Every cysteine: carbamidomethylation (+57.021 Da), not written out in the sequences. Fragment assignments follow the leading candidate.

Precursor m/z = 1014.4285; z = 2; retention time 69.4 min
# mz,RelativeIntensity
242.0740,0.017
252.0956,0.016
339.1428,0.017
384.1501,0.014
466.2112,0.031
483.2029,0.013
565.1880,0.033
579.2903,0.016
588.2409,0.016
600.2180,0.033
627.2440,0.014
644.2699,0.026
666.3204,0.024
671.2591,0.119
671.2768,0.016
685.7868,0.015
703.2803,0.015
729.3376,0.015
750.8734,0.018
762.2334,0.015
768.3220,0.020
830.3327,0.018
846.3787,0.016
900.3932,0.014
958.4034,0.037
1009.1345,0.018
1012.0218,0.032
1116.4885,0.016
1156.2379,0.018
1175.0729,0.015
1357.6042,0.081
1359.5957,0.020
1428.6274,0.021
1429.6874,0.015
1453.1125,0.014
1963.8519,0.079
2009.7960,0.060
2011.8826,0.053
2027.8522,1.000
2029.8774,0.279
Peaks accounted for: b4 (384.1501), y4 (466.2112), y5 (579.2903), b6 (600.2180), y6 (666.3204), b7 (671.2591), b8 (768.3220), y11 (1357.6042), y12 (1428.6274), parent (2027.8522)
Call: NPDGSEAPWCFTSLSGM(ox)R 90%
Calculated monoisotopic mass: 2026.8513 Da; Bonds covered: 7 of 17; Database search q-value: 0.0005; Neutral mass: 2026.842 Da

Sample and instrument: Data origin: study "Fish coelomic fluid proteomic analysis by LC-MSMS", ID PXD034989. The proteins were cleaved with trypsin. The data come from timsTOF Pro.